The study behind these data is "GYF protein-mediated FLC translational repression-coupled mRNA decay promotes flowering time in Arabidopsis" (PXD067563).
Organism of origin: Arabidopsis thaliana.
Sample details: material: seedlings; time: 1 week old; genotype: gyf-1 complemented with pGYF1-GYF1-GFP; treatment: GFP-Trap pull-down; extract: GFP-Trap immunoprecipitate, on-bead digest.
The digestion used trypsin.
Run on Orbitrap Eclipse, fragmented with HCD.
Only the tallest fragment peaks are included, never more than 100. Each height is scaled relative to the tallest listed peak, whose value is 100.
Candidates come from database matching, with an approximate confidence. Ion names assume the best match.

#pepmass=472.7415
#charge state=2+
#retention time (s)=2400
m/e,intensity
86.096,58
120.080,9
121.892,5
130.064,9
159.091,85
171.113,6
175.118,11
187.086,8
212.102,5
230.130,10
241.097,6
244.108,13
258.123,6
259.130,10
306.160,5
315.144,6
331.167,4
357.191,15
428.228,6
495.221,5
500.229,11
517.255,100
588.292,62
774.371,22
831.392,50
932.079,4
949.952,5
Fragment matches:
517.255	y4
159.091	imm(W)
588.292	y5
86.096	imm(L/I)
831.392	y7
774.371	y6
357.191	b3
244.108	internal-GW
175.118	y1
500.229	y4-NH3
259.130	y4(2+)
230.130	internal-WA-CO
171.113	b2
258.123	internal-WA
428.228	b4
315.144	internal-GWA
212.102	internal-PN
306.160	y2
ID: LGWAPNMR
Conf.: confident, 99%
Formula: C42H65N13O10S | Theoretical neutral mass: 943.4698 Da | From protein: GDP-mannose 3,5-epimerase (At5g28840, Q93VR3) | Measured neutral mass: 943.468 Da